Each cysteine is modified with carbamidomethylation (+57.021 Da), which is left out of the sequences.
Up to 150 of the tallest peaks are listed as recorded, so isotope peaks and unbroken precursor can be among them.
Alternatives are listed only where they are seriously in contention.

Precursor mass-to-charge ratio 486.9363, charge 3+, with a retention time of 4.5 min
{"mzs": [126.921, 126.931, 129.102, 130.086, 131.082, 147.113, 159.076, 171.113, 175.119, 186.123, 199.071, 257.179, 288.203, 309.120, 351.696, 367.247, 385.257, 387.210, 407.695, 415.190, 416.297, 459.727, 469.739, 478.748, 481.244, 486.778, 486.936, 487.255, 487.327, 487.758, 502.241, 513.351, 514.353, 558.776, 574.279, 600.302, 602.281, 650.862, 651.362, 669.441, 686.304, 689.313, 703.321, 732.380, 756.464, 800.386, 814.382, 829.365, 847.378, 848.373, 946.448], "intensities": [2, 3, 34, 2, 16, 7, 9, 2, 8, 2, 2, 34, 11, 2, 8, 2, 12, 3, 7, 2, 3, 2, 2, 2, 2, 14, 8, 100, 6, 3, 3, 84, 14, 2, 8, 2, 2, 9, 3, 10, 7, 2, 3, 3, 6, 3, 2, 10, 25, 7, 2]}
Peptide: SAGKEETSGVPLRK
Confidence: 99%
PTMs: none
Molecular formula: C61H107N19O22
Calculated monoisotopic mass: 1457.7838 Da
Mass error: +2.2 ppm
Share of listed intensity explained: 58%
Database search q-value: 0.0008
Neutral mass: 1457.787 Da
Identified fragments: y1 +K (147.113); y3 +LR (416.297); y4 +P (513.351); y4 2+ (257.179); y6 +GV (669.441); y7 +S (756.464); y12 2+ (650.862); b2 +SA (159.076); b6 (602.281); b7 +T (703.321); b9 +SG (847.378); b10 +V (946.448); y1-H2O (129.102); y1-NH3 (130.086); b7-NH3 (686.304); b9-H2O (829.365); b9-H2O 2+ (415.190); a2 (131.082); a6 (574.279); prec 3+ (486.936); GK internal (186.123); PLR internal (367.247); y4 isotope (514.353); y12 2+ isotope (651.362)

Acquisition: The proteins had been digested by trypsin. The data were collected using HCD fragmentation.